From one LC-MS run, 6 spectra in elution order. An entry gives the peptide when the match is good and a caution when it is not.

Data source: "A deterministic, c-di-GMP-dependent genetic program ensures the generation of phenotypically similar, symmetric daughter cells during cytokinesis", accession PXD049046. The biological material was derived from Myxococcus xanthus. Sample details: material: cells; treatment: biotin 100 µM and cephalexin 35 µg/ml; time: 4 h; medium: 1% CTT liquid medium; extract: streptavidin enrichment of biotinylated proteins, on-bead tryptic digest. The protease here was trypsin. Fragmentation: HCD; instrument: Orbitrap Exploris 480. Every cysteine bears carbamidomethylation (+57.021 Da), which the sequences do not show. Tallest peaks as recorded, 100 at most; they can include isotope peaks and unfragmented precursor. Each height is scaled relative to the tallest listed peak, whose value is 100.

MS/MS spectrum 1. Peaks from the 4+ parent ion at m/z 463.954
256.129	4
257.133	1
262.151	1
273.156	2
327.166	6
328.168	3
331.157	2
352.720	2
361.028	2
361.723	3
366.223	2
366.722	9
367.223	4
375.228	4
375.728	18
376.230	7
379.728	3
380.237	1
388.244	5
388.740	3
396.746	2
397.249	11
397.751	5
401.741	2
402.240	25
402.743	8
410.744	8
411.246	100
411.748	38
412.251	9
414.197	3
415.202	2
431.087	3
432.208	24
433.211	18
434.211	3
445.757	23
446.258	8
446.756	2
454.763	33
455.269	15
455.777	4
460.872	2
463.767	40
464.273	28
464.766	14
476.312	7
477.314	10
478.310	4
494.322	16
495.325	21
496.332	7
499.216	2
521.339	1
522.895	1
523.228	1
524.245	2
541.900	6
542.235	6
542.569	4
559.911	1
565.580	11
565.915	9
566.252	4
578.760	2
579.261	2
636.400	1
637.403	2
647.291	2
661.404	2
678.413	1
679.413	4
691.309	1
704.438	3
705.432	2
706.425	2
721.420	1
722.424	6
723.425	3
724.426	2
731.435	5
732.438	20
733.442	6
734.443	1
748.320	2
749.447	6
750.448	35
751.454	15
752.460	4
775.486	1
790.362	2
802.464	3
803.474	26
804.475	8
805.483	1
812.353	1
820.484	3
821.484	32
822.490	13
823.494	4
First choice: SAAGADSHASHAEHEGYR
Estimated confidence: 90%
Competing matches: none found
Identified fragments:
331.16,y5²⁺
460.87,y12³⁺
499.22,y13³⁺
522.90,y14³⁺
523.23,y14³⁺ iso1
524.25,y4
541.90,y15³⁺
542.24,y15³⁺ iso1
542.57,y15³⁺ iso2
565.58,y16³⁺
565.92,y16³⁺ iso1
566.25,y16³⁺ iso2
578.76,y10²⁺
579.26,y10²⁺ iso1
647.29,y11²⁺
748.32,y13²⁺
812.35,y15²⁺

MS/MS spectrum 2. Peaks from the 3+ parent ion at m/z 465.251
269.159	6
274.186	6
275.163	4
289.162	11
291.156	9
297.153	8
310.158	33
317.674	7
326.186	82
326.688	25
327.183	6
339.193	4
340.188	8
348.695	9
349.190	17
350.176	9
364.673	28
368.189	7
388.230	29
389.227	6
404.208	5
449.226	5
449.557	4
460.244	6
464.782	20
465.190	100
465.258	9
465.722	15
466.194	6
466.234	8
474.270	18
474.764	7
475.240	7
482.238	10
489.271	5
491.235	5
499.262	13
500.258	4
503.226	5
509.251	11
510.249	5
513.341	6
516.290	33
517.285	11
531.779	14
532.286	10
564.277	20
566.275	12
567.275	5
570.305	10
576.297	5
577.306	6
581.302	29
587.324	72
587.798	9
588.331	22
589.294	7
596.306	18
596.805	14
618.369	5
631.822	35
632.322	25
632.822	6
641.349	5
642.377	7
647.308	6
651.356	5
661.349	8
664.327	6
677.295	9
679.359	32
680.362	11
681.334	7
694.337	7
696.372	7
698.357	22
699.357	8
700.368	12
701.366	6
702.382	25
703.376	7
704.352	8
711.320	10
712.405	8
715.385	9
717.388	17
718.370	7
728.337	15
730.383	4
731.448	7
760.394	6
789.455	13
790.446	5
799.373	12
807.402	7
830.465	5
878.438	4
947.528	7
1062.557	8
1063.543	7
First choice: GPK[Biotin]GLQAQNVR
Estimated confidence: 85%
Competing matches: another sequence or form, 15%
Identified fragments:
274.19,y2
340.19,b5²⁺
388.23,y3
404.21,b6²⁺
491.24,b3-H2O
499.26,y4-NH3
509.25,b3
516.29,y4
566.28,b4
567.28,b4 iso1
570.31,y5-NH3
587.32,y5
588.33,y5 iso1
661.35,b5-H2O
679.36,b5
680.36,b5 iso1
698.36,y6-NH3
699.36,y6-NH3 iso1
715.39,y6
807.40,b6
878.44,b7

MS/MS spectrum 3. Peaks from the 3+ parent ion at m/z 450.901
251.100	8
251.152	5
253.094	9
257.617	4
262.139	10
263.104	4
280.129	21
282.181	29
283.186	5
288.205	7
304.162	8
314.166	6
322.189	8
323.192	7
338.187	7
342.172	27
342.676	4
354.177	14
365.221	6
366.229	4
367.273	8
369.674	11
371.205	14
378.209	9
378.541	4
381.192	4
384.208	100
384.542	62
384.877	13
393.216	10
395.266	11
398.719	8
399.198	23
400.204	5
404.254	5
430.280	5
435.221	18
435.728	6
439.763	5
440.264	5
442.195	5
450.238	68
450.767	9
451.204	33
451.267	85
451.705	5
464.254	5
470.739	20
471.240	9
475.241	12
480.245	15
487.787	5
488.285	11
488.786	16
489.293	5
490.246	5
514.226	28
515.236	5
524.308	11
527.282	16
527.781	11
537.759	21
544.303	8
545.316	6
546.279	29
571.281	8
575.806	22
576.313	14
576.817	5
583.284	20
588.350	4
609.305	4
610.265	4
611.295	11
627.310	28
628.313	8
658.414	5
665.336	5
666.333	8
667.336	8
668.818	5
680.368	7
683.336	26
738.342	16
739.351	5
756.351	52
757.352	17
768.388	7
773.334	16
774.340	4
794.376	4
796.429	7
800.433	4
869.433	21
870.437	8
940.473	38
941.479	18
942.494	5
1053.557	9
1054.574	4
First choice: unassigned

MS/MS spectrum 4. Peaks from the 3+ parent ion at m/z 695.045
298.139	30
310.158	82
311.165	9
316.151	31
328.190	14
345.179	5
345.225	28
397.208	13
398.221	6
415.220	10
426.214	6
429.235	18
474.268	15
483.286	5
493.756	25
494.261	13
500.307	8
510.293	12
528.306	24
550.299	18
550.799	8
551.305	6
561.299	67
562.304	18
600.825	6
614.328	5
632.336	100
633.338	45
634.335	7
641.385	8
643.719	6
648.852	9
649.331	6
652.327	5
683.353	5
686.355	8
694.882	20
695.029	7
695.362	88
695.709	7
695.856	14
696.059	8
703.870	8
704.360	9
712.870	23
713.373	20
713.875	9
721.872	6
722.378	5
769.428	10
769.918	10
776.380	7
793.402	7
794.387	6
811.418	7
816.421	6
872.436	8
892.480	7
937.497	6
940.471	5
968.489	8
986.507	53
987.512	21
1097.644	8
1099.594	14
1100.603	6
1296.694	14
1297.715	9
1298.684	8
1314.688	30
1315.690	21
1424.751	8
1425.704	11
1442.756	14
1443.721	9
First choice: LVDSLIQGGTLK[Biotin]ASELGR
Estimated confidence: 90%
Competing matches: none found
Identified fragments:
298.14,int(DSL-H2O)
316.15,int(DSL)
328.19,b3
345.23,y3
397.21,b4-H2O
398.22,int(K[Biotin]A-CO)
415.22,b4
426.21,int(K[Biotin]A)
429.24,int(DSLI)
474.27,y4
493.76,y7²⁺
494.26,y7²⁺ iso1
500.31,a5
510.29,b5-H2O
528.31,b5
550.30,y8²⁺
550.80,y8²⁺ iso1
551.31,y8²⁺ iso2
561.30,y5
562.30,y5 iso1
600.83,y9²⁺
614.33,y6-H2O
632.34,y6
633.34,y6 iso1
641.39,b6
649.33,y11-NH3²⁺
712.87,y12-H2O²⁺
713.37,y12-H2O²⁺ iso1
713.88,y12-H2O²⁺ iso2
721.87,y12²⁺
722.38,y12²⁺ iso1
968.49,y7-H2O
986.51,y7
987.51,y7 iso1
1099.59,y8
1100.60,y8 iso1
1314.69,y11
1315.69,y11 iso1
1424.75,y12-H2O
1425.70,y12-NH3
1442.76,y12

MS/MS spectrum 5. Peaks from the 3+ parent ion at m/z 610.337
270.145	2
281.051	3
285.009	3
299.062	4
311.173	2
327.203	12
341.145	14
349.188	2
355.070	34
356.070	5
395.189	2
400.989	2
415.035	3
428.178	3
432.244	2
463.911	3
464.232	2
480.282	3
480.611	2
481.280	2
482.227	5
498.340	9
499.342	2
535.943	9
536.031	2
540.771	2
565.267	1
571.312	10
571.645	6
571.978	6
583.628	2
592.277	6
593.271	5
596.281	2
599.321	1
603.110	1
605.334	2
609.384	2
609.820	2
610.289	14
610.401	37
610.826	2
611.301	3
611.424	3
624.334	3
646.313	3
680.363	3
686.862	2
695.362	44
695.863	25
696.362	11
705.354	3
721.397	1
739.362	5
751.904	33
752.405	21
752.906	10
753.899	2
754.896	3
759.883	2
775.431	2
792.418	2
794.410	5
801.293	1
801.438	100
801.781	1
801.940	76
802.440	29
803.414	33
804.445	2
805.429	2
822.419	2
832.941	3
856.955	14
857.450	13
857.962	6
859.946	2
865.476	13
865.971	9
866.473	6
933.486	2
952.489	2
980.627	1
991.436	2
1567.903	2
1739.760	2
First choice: VQVIPQELCELPLLR and a sodium ion in place of a proton (+21.982 Da), position not fixed by the fragments
Estimated confidence: 40%
Competing matches: another sequence or form, 60%
Identified fragments:
327.20,b3
498.34,y4
499.34,y4 iso1
695.36,y11²⁺
695.86,y11²⁺ iso1
696.36,y11²⁺ iso2
751.90,y12²⁺
752.41,y12²⁺ iso1
752.91,y12²⁺ iso2
801.44,y13²⁺
801.94,y13²⁺ iso1
802.44,y13²⁺ iso2
856.96,y14-NH3²⁺
857.45,y14-NH3²⁺ iso1
865.48,y14²⁺
865.97,y14²⁺ iso1
866.47,y14²⁺ iso2

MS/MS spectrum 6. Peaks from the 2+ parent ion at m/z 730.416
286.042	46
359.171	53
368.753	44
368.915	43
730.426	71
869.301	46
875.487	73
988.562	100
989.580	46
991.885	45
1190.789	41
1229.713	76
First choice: VMGAILNLFK[Biotin]K
Estimated confidence: 35%
Competing matches: another sequence or form, 65%
Identified fragments:
359.17,b4
875.49,y5
988.56,y6
1229.71,y9